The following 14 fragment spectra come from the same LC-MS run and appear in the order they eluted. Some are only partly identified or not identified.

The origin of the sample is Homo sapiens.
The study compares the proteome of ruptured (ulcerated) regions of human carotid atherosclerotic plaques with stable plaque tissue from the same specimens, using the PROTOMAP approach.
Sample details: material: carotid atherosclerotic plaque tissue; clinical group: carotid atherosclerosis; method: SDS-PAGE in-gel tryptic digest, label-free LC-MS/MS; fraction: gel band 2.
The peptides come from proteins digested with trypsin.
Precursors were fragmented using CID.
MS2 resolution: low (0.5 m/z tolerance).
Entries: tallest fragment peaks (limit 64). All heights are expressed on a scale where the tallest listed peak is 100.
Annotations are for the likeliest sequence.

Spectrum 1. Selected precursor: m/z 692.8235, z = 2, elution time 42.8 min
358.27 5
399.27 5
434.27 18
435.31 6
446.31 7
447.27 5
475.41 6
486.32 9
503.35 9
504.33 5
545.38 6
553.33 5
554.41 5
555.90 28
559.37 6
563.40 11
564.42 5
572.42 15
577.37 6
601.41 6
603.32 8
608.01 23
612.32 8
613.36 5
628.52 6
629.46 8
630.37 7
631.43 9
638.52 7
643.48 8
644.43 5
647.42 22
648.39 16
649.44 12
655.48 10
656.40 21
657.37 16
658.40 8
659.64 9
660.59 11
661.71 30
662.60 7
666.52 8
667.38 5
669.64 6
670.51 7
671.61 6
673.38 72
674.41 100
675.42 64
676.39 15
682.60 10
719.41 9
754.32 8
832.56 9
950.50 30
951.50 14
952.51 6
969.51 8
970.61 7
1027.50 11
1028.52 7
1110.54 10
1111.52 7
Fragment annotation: 358.27 is y3, 553.33 is b5, 559.37 is y5, 572.42 is y9 2+, 608.01 is y10 2+, 666.52 is b6, 719.41 is y6, 832.56 is y7, 969.51 is y8, 1027.50 is b9, 1028.52 is b9 M+1
Suggested sequence: GIAC(+71.04)HIC(+57.02)SNPNK (toss-up, 40%)

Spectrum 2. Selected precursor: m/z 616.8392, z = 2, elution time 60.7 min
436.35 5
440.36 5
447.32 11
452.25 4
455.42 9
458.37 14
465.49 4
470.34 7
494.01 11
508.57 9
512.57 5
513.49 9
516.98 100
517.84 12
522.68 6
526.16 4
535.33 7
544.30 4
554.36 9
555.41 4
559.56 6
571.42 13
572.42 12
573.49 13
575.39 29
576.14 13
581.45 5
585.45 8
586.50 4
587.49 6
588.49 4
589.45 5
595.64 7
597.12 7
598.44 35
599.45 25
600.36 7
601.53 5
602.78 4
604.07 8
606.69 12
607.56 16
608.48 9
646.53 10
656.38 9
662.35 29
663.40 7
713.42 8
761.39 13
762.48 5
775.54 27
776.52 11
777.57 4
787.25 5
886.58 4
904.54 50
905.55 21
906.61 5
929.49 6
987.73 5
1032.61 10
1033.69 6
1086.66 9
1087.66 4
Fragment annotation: none
Suggested sequence: none found

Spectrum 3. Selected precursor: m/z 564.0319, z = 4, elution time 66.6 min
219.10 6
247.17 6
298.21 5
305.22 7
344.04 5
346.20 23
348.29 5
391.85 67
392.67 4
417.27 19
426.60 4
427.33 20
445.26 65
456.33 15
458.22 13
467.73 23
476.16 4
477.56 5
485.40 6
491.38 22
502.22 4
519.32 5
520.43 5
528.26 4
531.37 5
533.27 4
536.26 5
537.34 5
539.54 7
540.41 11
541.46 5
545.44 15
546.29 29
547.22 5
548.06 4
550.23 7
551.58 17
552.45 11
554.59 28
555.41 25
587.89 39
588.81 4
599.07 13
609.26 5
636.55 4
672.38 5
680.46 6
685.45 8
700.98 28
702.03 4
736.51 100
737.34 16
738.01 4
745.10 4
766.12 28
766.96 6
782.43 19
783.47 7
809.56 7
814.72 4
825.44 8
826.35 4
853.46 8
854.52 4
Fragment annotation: none
Suggested sequence: unassigned

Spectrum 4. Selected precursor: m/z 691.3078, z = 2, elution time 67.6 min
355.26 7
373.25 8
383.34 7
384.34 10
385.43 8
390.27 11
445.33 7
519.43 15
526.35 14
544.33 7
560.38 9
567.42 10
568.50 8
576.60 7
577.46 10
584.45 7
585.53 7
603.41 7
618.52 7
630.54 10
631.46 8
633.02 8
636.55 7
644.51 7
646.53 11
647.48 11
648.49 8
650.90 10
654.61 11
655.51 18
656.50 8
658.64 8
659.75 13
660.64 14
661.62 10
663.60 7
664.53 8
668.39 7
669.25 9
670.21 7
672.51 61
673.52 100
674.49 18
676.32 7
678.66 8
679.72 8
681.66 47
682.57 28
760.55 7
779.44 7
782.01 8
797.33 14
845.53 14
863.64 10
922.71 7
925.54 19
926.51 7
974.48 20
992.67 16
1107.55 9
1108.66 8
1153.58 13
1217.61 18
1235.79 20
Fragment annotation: 373.25 is y3-NH3, 390.27 is y3, 519.43 is y4, 567.42 is b5-H2O, 577.46 is y9 2+, 585.53 is b5, 664.53 is y5-H2O, 672.51 is a6, 779.44 is y6-H2O, 797.33 is y6, 845.53 is b7-H2O, 863.64 is b7, 925.54 is y7, 926.51 is y7 M+1, 974.48 is b8-H2O, 992.67 is b8, 1107.55 is b9, 1108.66 is b9 M+1, 1153.58 is y9, 1217.61 is b10-H2O, 1235.79 is b10
Suggested sequence: EVDLKDYEDQQ (near certain, 99%)

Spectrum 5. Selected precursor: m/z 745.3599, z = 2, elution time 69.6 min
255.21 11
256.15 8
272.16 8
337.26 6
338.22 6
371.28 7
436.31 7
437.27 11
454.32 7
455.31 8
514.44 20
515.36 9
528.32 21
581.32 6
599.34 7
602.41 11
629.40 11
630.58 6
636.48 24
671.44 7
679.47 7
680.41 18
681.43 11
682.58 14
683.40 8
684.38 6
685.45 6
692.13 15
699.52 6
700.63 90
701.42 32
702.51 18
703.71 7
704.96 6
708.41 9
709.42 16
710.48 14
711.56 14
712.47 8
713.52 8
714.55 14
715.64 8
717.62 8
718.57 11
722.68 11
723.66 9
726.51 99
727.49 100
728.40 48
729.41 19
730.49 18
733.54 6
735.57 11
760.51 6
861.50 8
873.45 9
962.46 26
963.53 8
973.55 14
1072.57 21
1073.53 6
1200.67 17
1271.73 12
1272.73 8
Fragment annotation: 272.16 is y3-H2O, 528.32 is b6, 629.40 is b7, 730.49 is b8, 760.51 is y7, 861.50 is y8, 962.46 is y9, 963.53 is y9 M+1, 973.55 is b10, 1072.57 is b11, 1073.53 is b11 M+1, 1200.67 is b12, 1271.73 is b13, 1272.73 is b13 M+1
Suggested sequence: QVGSGVTTDQVQAEA (very likely, 90%)

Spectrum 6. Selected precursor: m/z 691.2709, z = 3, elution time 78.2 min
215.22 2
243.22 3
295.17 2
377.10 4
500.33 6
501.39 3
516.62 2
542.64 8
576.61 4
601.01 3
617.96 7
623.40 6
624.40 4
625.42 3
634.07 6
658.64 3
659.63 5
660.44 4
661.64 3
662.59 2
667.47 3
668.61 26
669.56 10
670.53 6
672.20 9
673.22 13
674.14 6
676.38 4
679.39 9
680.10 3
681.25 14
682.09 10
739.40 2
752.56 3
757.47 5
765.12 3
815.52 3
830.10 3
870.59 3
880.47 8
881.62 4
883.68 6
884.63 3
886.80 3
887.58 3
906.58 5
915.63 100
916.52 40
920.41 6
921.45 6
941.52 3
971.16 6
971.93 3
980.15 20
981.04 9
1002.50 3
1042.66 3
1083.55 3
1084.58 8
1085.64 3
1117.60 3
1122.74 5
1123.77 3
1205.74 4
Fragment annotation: none
Suggested sequence: no confident match

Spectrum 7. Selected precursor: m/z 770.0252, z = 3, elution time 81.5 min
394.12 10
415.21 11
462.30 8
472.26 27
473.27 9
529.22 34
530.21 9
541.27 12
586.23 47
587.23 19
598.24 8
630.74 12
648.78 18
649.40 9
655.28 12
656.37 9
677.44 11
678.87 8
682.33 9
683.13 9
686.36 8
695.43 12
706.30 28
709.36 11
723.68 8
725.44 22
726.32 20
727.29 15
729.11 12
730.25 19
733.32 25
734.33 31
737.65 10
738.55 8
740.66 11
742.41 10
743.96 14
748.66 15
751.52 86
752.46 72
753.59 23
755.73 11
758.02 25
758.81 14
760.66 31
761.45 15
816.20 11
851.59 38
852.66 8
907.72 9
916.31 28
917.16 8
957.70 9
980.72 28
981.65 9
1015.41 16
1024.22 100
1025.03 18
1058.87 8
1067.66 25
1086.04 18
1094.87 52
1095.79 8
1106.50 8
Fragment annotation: 462.30 is y7 2+, 630.74 is y10 2+, 682.33 is y5, 695.43 is y11 2+, 816.20 is y13 2+, 851.59 is y14 2+, 916.31 is y15 2+, 980.72 is y16 2+, 1024.22 is y17 2+, 1067.66 is b18 2+ or y18 2+, 1106.50 is y9-NH3
Suggested sequence: C(+71.04)SSEEAQLEHAELQEQLHR (likely, 75%)

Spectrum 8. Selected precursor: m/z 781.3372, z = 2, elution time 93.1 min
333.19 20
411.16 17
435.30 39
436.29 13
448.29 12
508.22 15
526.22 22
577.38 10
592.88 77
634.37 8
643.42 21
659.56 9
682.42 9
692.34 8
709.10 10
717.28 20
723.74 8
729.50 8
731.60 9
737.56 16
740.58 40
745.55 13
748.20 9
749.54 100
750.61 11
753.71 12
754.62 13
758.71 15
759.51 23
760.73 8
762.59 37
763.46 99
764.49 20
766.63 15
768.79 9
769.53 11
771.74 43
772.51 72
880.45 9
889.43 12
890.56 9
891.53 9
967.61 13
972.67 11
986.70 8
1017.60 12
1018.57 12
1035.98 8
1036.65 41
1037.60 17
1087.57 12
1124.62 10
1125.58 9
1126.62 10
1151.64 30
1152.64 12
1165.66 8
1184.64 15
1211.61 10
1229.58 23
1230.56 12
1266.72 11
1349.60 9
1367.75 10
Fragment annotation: 333.19 is y2, 411.16 is b4, 448.29 is y3, 508.22 is b5-H2O, 526.22 is b5, 577.38 is y4-H2O, 682.42 is b7, 763.46 is y5-H2O or b8-H2O, 772.51 is precursor-H2O 2+, 880.45 is y6, 967.61 is b9, 1036.65 is y8, 1037.60 is y8 M+1, 1151.64 is y9, 1152.64 is y9 M+1, 1211.61 is b11-H2O, 1229.58 is b11, 1230.56 is b11 M+1, 1266.72 is y10, 1349.60 is y11-H2O, 1367.75 is y11
Suggested sequence: HGTDDGVVWM(+15.99)N(+0.98)WK (near certain, 99%)

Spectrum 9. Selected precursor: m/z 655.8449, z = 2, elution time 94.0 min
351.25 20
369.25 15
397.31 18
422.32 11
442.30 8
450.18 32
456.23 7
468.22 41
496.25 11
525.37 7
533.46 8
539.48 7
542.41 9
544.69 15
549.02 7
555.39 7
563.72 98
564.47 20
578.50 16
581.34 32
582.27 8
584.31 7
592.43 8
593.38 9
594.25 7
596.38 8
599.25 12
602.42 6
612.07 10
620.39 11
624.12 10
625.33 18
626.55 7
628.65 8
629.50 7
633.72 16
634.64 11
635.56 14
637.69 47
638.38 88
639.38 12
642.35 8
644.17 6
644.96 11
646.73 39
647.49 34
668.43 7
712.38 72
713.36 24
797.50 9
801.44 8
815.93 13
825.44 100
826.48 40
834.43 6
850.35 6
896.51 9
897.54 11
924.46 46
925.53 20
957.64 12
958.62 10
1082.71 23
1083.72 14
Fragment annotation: 369.25 is b4-H2O, 397.31 is y3, 468.22 is b5-H2O, 496.25 is y4, 581.34 is b6-H2O, 582.27 is b6-H2O M+1, 599.25 is b6, 625.33 is y5, 646.73 is precursor-H2O 2+, 668.43 is b7-H2O, 712.38 is y6, 713.36 is y6 M+1, 797.50 is b8-H2O, 825.44 is y7, 826.48 is y7 M+1, 896.51 is b9-H2O, 897.54 is b9-NH3, 924.46 is y8, 925.53 is y8 M+1, 1082.71 is y10, 1083.72 is y10 M+1
Suggested sequence: EVGTVLSQ(+0.98)VYSK (near certain, 99%)

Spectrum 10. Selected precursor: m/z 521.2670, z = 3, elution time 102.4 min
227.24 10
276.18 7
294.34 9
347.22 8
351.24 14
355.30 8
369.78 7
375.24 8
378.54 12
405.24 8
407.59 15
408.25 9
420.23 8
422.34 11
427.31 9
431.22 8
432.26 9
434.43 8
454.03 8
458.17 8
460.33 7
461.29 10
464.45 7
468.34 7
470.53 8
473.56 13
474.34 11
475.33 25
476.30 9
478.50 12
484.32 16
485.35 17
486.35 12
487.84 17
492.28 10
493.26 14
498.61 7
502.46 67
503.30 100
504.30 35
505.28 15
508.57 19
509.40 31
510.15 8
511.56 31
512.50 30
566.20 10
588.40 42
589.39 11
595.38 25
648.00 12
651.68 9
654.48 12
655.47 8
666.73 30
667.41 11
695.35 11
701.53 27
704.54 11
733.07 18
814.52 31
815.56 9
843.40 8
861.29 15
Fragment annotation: 347.22 is y3, 431.22 is b8 2+, 460.33 is a5, 475.33 is y4, 476.30 is y4 M+1, 487.84 is b9 2+, 588.40 is y5, 589.39 is y5 M+1, 595.38 is y10 2+, 695.35 is y12 2+, 701.53 is y6, 861.29 is b8
Suggested sequence: GDSIDQC(+71.04)ALIQSIK (likely, 70%)

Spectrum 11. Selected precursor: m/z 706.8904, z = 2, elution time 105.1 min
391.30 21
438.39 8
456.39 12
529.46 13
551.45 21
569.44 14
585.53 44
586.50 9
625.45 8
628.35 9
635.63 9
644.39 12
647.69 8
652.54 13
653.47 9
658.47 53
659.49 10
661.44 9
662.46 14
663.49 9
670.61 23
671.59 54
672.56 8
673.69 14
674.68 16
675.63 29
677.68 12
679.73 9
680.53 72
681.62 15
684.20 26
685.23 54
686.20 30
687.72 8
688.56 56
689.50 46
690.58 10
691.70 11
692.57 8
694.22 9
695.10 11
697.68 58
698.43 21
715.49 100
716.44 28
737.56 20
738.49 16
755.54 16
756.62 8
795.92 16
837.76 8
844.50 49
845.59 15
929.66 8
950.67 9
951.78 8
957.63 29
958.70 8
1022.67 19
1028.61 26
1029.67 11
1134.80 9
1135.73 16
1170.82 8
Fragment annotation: 391.30 is y3, 438.39 is b5-H2O, 456.39 is b5, 551.45 is b6-H2O, 569.44 is b6, 658.47 is y6, 659.49 is y6 M+1, 680.53 is b7-H2O, 681.62 is b7-H2O M+1, 697.68 is precursor-H2O 2+, 715.49 is y7, 716.44 is y7 M+1, 737.56 is b8-H2O, 755.54 is b8, 756.62 is b8 M+1, 844.50 is y8, 845.59 is y8 M+1, 957.63 is y9, 958.70 is y9 M+1, 1022.67 is b11, 1028.61 is y10, 1029.67 is y10 M+1
Suggested sequence: GTLLALEGPGLSQ(+0.98)R (near certain, 98%)

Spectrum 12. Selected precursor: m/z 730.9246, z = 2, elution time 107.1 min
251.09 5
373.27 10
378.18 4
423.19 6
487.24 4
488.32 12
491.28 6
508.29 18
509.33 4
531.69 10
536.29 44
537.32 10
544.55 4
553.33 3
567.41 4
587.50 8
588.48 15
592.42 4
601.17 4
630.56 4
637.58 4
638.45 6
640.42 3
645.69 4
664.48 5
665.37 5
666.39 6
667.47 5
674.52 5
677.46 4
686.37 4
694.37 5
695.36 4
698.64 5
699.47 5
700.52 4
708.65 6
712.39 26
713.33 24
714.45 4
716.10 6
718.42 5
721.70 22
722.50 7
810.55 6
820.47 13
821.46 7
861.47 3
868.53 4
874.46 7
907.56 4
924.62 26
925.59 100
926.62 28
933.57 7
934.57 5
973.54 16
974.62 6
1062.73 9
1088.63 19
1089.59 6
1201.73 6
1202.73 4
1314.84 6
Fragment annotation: 373.27 is y3, 488.32 is y4, 508.29 is a5, 531.69 is y9 2+, 536.29 is b5, 537.32 is b5 M+1, 587.50 is y5, 588.48 is y10 2+, 674.52 is y12 2+, 721.70 is precursor-H2O 2+, 810.55 is y7-H2O, 874.46 is b8, 907.56 is y8-H2O, 925.59 is y8, 926.62 is y8 M+1, 973.54 is b9, 974.62 is b9 M+1, 1062.73 is y9, 1088.63 is b10, 1089.59 is b10 M+1, 1201.73 is b11, 1202.73 is b11 M+1, 1314.84 is b12
Suggested sequence: IGDLHPQIVN(+0.98)LLK (near certain, 99%)

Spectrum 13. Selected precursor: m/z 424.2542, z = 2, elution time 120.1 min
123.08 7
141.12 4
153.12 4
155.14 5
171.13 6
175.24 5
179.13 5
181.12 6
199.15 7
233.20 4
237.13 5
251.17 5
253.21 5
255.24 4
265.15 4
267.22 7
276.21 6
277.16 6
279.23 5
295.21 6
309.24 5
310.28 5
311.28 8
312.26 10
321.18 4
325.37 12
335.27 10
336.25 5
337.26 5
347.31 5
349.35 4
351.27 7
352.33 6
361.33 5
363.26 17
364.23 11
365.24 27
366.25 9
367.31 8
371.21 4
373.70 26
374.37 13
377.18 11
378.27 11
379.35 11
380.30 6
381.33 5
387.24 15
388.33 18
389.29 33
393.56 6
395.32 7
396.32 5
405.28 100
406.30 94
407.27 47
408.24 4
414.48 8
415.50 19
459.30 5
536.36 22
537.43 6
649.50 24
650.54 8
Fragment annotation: 171.13 is a2, 175.24 is y1, 181.12 is b2-H2O, 199.15 is b2, 276.21 is y2, 312.26 is b3, 325.37 is y5 2+, 373.70 is y6 2+, 389.29 is y3, 415.50 is precursor-H2O 2+, 459.30 is b4, 536.36 is y4, 537.43 is y4 M+1, 649.50 is y5, 650.54 is y5 M+1
Suggested sequence: TPLFLTR (near certain, 99%)

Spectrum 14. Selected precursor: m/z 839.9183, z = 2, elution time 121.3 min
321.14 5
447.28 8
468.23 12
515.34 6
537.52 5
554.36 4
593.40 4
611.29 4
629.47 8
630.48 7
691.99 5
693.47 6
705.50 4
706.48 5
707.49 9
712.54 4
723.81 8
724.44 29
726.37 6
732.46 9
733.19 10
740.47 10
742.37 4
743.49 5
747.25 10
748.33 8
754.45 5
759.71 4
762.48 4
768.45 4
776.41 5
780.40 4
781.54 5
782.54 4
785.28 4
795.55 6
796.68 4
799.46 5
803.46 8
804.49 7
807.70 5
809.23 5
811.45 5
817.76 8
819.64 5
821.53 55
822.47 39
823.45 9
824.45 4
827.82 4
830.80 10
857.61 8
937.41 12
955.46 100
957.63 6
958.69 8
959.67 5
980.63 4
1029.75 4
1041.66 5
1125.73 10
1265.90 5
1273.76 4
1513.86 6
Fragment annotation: 554.36 is b6, 593.40 is b7-H2O, 611.29 is b7, 706.48 is b8-H2O, 707.49 is b8-NH3, 724.44 is b8, 803.46 is b9-H2O, 821.53 is b9, 830.80 is precursor-H2O 2+, 937.41 is y8-H2O, 955.46 is y8, 1125.73 is y10, 1513.86 is b15
Suggested sequence: VVAQGVGIPEDSIFTM(+15.99) (toss-up, 40%); alternatively VVAQGVGIP(+15.99)EDSIFTM (long shot, 20%)